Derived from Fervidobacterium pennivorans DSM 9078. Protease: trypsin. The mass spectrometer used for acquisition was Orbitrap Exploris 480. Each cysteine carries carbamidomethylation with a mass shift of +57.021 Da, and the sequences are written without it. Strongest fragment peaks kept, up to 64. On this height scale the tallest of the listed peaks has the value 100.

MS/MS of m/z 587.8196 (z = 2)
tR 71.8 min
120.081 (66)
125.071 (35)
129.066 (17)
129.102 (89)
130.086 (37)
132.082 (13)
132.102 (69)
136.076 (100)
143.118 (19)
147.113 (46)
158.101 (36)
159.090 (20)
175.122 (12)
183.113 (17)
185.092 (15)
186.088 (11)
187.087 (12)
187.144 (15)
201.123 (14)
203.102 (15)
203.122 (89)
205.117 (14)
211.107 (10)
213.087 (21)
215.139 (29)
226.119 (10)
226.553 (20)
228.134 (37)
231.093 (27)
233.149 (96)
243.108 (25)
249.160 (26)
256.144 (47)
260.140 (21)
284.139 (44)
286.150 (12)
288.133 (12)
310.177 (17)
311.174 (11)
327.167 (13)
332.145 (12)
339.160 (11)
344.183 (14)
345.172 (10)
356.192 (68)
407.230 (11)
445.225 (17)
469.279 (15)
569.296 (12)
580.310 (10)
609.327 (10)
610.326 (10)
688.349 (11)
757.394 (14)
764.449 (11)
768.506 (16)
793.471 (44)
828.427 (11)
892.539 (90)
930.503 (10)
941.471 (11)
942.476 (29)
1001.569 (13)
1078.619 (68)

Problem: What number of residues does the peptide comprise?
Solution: It has 11 residues.

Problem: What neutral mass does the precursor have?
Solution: From (m/z − 1.00728) × 2 we get 1173.625 Da.

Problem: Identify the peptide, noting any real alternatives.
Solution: LNQIGSVTETL - 99%

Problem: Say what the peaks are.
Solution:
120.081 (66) none
125.071 (35) none
129.066 (17) none
129.102 (89) none
130.086 (37) none
132.082 (13) none
132.102 (69) y1
136.076 (100) none
143.118 (19) none
147.113 (46) none
158.101 (36) none
159.090 (20) none
175.122 (12) none
183.113 (17) none
185.092 (15) none
186.088 (11) none
187.087 (12) none
187.144 (15) none
201.123 (14) none
203.102 (15) none
203.122 (89) none
205.117 (14) none
211.107 (10) b2-NH3
213.087 (21) none
215.139 (29) y2-H2O
226.119 (10) none
226.553 (20) none
228.134 (37) b2
231.093 (27) none
233.149 (96) y2
243.108 (25) none
249.160 (26) none
256.144 (47) none
260.140 (21) none
284.139 (44) none
286.150 (12) none
288.133 (12) none
310.177 (17) none
311.174 (11) none
327.167 (13) none
332.145 (12) internal TET
339.160 (11) none
344.183 (14) y3-H2O
345.172 (10) none
356.192 (68) b3
407.230 (11) none
445.225 (17) y4-H2O
469.279 (15) b4
569.296 (12) none
580.310 (10) none
609.327 (10) none
610.326 (10) none
688.349 (11) y7-H2O
757.394 (14) none
764.449 (11) none
768.506 (16) none
793.471 (44) none
828.427 (11) none
892.539 (90) none
930.503 (10) none
941.471 (11) none
942.476 (29) none
1001.569 (13) none
1078.619 (68) none

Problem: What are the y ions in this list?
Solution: y1 and y2.

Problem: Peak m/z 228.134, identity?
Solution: That's b2 at m/z 228.134, in other words the first 2 residues (LN), charge 1+.

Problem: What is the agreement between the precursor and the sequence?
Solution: The expected m/z is 587.8193, making the error +0.5 ppm.

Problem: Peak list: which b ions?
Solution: b2, b3 and b4.